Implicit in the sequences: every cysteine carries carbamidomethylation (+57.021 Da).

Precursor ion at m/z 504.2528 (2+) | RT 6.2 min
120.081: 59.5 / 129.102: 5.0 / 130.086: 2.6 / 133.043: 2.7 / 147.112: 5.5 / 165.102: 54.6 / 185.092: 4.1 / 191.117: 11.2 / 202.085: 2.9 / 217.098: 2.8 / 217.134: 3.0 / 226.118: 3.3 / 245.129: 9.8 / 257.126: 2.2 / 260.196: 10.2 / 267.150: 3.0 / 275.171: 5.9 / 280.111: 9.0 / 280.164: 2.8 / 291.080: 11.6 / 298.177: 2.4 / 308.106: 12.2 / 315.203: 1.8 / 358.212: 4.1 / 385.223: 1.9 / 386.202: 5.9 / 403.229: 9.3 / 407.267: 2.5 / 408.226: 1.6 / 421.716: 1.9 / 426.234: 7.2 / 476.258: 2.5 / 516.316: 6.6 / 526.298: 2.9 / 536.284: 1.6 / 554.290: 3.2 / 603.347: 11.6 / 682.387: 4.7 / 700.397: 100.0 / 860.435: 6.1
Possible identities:
1) FCPSIQGAK 0.99
Mods: only the fixed ones; Formula: C44H70N12O13S; Precursor error: +0.4 ppm; Bond coverage: 7 of 8; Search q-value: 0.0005; Measured neutral mass: 1006.491 Da
Fragment ions:
120.081: 59.5 immonium F / 129.102: 5.0 y1-H2O / 130.086: 2.6 y1-NH3 / 133.043: 2.7 immonium C(cam) / 147.112: 5.5 y1 / 165.102: 54.6 unknown / 185.092: 4.1 int PS / 191.117: 11.2 unknown / 202.085: 2.9 unknown / 217.098: 2.8 unknown / 217.134: 3.0 unknown / 226.118: 3.3 unknown / 245.129: 9.8 unknown / 257.126: 2.2 int QGA / 260.196: 10.2 unknown / 267.150: 3.0 unknown / 275.171: 5.9 y3 / 280.111: 9.0 a2 / 280.164: 2.8 int PSI-H2O / 291.080: 11.6 unknown / 298.177: 2.4 int PSI / 308.106: 12.2 b2 / 315.203: 1.8 unknown / 358.212: 4.1 unknown / 385.223: 1.9 unknown / 386.202: 5.9 y4-NH3 / 403.229: 9.3 y4 / 407.267: 2.5 unknown / 408.226: 1.6 unknown / 421.716: 1.9 y8-H2O^2+ / 426.234: 7.2 int PSIQ / 476.258: 2.5 unknown / 516.316: 6.6 y5 / 526.298: 2.9 unknown / 536.284: 1.6 unknown / 554.290: 3.2 int PSIQGA / 603.347: 11.6 y6 / 682.387: 4.7 y7-H2O / 700.397: 100.0 y7 / 860.435: 6.1 y8

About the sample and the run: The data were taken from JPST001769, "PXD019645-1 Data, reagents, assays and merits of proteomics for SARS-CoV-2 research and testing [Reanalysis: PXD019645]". The enzyme used for digestion was trypsin. The data come from Orbitrap Fusion Lumos.